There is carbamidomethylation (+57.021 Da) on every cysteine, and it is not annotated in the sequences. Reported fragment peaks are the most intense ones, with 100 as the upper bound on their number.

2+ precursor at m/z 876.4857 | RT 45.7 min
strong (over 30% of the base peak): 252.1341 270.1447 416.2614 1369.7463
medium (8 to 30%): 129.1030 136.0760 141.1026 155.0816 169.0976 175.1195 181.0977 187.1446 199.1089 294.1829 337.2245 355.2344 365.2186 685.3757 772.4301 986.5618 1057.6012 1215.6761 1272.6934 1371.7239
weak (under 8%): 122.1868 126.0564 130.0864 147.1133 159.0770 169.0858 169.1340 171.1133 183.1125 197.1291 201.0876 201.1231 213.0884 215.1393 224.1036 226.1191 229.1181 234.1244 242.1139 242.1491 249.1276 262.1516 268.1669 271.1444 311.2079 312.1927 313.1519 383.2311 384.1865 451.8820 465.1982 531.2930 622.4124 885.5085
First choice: APTLPGSAATLQLDGLAR
Posterior probability: 0.99
Modifications: none | Molecular formula: C76H130N22O25 | Precursor error: -0.5 ppm | Bonds covered: 12 of 17 | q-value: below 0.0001 | Source protein: Mediator of RNA polymerase II transcription subunit 16 (MED16, Q9Y2X0) | Position in protein: 755-772
Explained peaks: 1369.7463 y14 | 416.2614 y4 | 270.1447 b3 | 252.1341 b3-18 | 169.0976 b2 | 355.2344 a4 | 986.5618 y9 | 1272.6934 y13 | 141.1026 a2 | 175.1195 y1 | 181.0977 int(PT-18) | 365.2186 b4-18 | 1057.6012 y10 | 294.1829 int(PTL-18) | 1215.6761 y12 | 199.1089 int(PT) | 685.3757 y14^2 | 772.4301 y7 | 187.1446 int(TL-28) | 155.0816 int(PG) | 242.1139 int(PGS) | 885.5085 y8 | 197.1291 int(TL-18) | 531.2930 y5 | 313.1519 int(PGSA) | 384.1865 int(PGSAA) | 312.1927 int(PTL) | 215.1393 int(TL) | 201.1231 int(LD-28) | 229.1181 int(LD) | 268.1669 int(LPG) | 224.1036 int(PGS-18) | 383.2311 b4 | 171.1133 int(GL) | 242.1491 a3 | 159.0770 int(SA)

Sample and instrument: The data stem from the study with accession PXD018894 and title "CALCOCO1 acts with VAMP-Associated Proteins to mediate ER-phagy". Species of origin: Homo sapiens. The sample: strain: Flp-In T-REx HEK293; material: cell lysate; genotype: stable expression of EGFP-CALCOCO1; treatment: bait: EGFP-CALCOCO1; extract: GFP immunoprecipitate. Protein cleavage by trypsin. MS instrument: Q Exactive | fragmentation: HCD.